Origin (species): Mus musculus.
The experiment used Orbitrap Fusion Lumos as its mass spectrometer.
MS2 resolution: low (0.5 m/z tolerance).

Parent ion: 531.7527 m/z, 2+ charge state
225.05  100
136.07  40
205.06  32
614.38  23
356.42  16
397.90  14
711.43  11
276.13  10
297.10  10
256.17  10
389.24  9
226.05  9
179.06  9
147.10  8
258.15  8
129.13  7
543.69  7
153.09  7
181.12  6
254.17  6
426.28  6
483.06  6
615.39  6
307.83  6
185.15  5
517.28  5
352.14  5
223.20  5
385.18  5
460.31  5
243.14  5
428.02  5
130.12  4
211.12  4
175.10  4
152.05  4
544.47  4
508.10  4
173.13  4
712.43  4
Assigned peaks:
| m/z | ion |
|---|---|
| 147.10 | y1 +K |
| 460.31 | y6 |
| 517.28 | y7 +G |
| 614.38 | y8 +P |
| 307.83 | y8++ |
| 711.43 | y9 +P |
| 356.42 | y9++ |
| 352.14 | b3 +LGT[Phospho] |
| 129.13 | y1-H2O |
| 258.15 | y3-NH3 |
| 385.18 | y5-H2O |
| 397.90 | y10-H3PO4++ |
| 426.28 | y11-H3PO4++ |
| 153.09 | b2-H2O |
| 254.17 | b3-H3PO4 |
| 615.39 | y8 iso1 |
| 712.43 | y9 iso1 |
Call: LGT[Phospho]PPGGGAAGK - very strong, 99%
Formula: C42H72N13O17P
Calculated mass: 1061.4907 Da
Matched intensity: 32%
From protein: Potassium/sodium hyperpolarization-activated cyclic nucleotide-gated channel 1 (Hcn1, O88704)
Position in protein: 37-48
Residues whose order the peaks leave open: L1-T3, G7-G11